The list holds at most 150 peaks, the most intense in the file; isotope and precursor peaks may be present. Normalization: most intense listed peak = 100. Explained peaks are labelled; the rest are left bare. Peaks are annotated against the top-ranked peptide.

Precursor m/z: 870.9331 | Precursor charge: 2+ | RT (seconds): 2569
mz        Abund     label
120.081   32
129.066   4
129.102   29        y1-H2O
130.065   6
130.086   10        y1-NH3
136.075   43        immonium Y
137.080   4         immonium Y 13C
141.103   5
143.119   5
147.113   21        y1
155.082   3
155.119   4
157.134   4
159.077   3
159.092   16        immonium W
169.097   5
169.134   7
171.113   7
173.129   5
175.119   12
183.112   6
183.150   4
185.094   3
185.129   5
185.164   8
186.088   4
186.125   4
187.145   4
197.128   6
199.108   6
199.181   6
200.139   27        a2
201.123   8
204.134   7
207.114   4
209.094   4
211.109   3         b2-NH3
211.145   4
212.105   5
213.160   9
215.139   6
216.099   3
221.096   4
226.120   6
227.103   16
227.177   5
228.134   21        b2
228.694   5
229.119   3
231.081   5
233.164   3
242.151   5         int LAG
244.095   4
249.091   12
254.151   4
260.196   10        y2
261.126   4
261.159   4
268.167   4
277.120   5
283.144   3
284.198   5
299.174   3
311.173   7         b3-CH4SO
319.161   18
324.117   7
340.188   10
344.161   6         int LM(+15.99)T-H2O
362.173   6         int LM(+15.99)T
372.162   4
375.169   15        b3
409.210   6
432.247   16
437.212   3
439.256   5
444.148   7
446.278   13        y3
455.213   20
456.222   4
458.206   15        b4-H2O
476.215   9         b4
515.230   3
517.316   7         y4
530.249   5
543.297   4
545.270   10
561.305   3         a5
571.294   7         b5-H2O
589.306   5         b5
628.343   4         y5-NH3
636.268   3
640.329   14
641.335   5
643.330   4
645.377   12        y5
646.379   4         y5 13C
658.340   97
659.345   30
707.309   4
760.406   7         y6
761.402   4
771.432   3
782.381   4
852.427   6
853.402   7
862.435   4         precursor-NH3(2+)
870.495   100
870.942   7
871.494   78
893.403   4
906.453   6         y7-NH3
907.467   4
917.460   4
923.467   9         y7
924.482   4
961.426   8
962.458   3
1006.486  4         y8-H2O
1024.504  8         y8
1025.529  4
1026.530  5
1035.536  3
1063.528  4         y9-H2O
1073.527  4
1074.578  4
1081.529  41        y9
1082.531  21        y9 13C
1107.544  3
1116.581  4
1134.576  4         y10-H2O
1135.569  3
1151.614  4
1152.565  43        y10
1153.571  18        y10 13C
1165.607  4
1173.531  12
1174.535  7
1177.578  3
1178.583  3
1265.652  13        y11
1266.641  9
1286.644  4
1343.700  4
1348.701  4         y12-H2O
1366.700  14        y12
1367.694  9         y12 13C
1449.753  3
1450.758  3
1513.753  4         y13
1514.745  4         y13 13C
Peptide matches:
1. NLM(+15.99)TLAGTYDQAWLK - 99%
PTMs: oxidation on M3
Elemental formula: C78H121N19O24S
Monoisotopic mass: 1739.8553 Da
Precursor error: -2.1 ppm
Intensity explained: 36%
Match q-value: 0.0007
Neutral mass: 1739.852 Da

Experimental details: Enzyme: trypsin. MS instrument: Q Exactive HF | fragmentation: HCD.